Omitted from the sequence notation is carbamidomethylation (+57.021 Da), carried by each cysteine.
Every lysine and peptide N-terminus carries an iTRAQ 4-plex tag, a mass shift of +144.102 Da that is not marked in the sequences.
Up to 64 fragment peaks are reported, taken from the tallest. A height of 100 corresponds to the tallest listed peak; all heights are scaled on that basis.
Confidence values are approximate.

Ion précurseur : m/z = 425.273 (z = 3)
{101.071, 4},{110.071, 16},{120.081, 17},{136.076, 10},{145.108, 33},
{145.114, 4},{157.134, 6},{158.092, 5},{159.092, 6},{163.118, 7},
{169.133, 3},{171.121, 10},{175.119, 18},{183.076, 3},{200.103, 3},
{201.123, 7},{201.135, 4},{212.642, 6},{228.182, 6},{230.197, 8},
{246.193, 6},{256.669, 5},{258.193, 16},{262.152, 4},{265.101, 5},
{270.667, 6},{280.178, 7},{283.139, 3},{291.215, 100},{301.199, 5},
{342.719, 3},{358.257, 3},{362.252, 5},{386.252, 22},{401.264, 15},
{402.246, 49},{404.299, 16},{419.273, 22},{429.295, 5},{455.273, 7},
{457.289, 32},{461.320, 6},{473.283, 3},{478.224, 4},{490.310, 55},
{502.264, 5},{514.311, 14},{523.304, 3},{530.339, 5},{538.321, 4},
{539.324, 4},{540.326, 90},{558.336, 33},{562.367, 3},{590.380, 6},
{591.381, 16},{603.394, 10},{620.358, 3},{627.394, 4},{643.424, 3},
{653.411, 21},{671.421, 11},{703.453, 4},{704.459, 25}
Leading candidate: LQATLLAQK
Match probability: 0.99
Also possible: none close
Molecular formula: C52[13C]6H104N14[15N]2O15; Calculated monoisotopic mass: 1272.8009 Da; Explained intensity: 64%; Bond coverage: 8 of 8; Protein's organism: Mus musculus; Neutral mass: 1272.797 Da; Residues the ladder does not order: none
Marked peaks: 291.215 (y1); 540.326 (b4-H2O); 490.310 (y3); 402.246 (y2-NH3); 558.336 (b4); 145.108 (tag ion); 457.289 (b3); 386.252 (b2); 419.273 (y2); 653.411 (b5-H2O); 258.193 (b1); 401.264 (y2-H2O); 671.421 (b5); 603.394 (y4); 230.197 (a1); 429.295 (a3); 530.339 (a4); 101.071 (imm. Q); 473.283 (y3-NH3); 358.257 (a2); 643.424 (a5); 200.103 (internal QA)

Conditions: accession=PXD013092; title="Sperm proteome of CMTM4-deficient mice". This sample is of Mus musculus origin. The sample: material: sperm; itraq mix: Cmtm4 knockout and wild type. Protein cleavage by trypsin. Instrument: Q Exactive.